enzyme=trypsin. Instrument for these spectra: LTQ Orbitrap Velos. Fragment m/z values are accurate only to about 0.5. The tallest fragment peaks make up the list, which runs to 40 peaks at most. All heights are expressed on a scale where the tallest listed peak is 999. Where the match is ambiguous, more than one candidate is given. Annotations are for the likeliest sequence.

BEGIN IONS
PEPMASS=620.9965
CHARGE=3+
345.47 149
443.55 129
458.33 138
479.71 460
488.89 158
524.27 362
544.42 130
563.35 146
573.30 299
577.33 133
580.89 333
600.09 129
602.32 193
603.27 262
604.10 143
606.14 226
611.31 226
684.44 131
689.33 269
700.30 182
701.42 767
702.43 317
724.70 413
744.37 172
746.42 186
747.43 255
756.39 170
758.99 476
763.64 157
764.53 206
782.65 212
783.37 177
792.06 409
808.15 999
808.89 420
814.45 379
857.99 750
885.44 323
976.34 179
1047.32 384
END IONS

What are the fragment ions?
808.15 is b15²⁺; 701.42 is y6; 758.99 is b14²⁺; 479.71 is b9-H2O²⁺; 792.06 is y15²⁺; 1047.32 is b10; 814.45 is y7; 524.27 is b10²⁺; 580.89 is b11²⁺; 885.44 is y8; 573.30 is y5; 689.33 is b6; 747.43 is y14-H2O²⁺; 976.34 is b9; 756.39 is y14²⁺; 488.89 is b9²⁺; 458.33 is y4; 684.44 is y6-NH3; 443.55 is y8²⁺

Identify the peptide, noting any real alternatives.
* FMAPEIDTAALQDLVVK 99%

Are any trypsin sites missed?
No site was missed.

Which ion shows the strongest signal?
The peak at m/z 808.15 comes from b15²⁺, that is, the first 15 residues (FMAPEIDTAALQDLV), charge 2+.

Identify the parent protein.
non-specific serine/threonine protein kinase (BEMITA_LOCUS13833, A0A9P0AP93), residues 5269 to 5285.